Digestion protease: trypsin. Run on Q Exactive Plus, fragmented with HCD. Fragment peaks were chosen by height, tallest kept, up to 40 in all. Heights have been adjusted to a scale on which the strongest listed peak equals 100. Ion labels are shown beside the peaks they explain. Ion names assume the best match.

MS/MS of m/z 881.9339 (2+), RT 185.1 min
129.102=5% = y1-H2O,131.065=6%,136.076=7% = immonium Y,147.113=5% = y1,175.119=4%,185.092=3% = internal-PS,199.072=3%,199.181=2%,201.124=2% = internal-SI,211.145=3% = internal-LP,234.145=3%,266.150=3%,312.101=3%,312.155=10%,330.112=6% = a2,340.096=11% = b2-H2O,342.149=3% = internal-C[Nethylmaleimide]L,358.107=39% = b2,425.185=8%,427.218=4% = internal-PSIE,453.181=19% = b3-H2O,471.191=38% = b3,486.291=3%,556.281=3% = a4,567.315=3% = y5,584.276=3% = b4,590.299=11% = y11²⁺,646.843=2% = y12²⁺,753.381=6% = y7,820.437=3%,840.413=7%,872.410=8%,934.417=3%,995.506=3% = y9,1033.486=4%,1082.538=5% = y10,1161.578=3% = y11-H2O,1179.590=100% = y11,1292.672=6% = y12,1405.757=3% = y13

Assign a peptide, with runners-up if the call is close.
EC[Nethylmaleimide]LLPSIEGEYSAVK
Probability correct: 0.99